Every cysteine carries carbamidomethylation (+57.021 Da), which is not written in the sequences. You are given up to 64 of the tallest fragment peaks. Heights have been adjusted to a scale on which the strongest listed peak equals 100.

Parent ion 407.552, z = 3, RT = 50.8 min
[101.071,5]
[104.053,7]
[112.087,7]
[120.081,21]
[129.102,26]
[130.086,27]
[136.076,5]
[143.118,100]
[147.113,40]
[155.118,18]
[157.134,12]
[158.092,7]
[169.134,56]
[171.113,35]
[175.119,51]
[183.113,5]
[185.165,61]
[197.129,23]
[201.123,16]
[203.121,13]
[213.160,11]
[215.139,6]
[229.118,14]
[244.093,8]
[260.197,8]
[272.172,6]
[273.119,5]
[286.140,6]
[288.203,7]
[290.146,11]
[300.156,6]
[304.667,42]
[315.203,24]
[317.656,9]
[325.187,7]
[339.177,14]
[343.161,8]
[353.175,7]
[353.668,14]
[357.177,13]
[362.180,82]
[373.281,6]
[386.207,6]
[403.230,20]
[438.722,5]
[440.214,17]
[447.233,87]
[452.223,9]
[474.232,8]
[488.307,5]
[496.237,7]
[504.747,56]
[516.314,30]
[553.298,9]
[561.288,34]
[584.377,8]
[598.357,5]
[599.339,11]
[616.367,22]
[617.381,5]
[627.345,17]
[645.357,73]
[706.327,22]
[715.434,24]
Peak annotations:
  175.119 y1 +R
  452.223 y3 +NY
  304.667 y4++ +R
  362.180 y5++ +N[Deamidated]
  447.233 y7++ +GL
  504.747 y8++ +D
  561.288 y9++ +L
  213.160 b2 +VL
  158.092 y1-NH3
  706.327 y5-NH3
  353.668 y5-NH3++
  438.722 y7-NH3++
  496.237 y8-NH3++
  185.165 a2
  286.140 int(LDG)
  112.087 immonium R-NH3
  136.076 immonium Y
ID: VLDGLN[Deamidated]RNYR - firm, 98%
Mods: deamidation on N6
Calculated mass: 1219.6309 Da
Bond coverage: 7 of 9
From protein: Aldo-keto reductase family 1 member C4 (AKR1C4, P17516)
Protein positions: 295-304
Observed mass: 1219.634 Da

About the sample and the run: This sample is of Homo sapiens origin. Sample details: method: Q Exactive, LC-MS/MS. Protease: trypsin. Peptides were fragmented with HCD.